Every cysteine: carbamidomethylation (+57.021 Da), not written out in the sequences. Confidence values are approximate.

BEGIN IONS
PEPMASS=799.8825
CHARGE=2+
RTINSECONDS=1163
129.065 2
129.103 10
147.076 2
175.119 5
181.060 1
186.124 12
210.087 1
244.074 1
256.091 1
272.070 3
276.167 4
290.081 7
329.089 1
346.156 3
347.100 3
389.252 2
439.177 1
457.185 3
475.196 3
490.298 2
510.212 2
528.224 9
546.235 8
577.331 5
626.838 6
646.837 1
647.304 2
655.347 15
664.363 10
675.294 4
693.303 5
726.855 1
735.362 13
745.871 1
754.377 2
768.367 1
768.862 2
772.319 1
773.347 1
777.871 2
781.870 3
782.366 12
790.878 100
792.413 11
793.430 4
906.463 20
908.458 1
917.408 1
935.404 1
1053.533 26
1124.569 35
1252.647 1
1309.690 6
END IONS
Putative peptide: ECGKAFNQSSTLTR (99%)
Mods: only the fixed ones; Molecular formula: C65H107N21O24S; Precursor mass error: -0.9 ppm; Explained intensity: 83%; Measured neutral mass: 1597.750 Da; Residues the ladder does not order: N7-Q8
What each peak is:
790.878,p-H2O++
1124.569,y10+
1053.533,y9+
906.463,y8+
655.347,y12++
735.362,y13++
186.124,int GK
664.363,y6+
528.224,b5-H2O+
546.235,b5+
290.081,b2+
626.838,y11++
1309.690,y12+
693.303,b6+
175.119,y1+
577.331,y5+
276.167,y2+
675.294,b6-H2O+
457.185,b4-H2O+
475.196,b4+
272.070,b2-H2O+
347.100,b3+
346.156,int CGK
389.252,y3+
490.298,y4+
329.089,b3-H2O+
935.404,b8+
726.855,y13-NH3++
646.837,y12-NH3++

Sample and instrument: Recorded for this sample: run type: standard. Fragmentation was done with HCD. Sample: chemically synthesised peptides.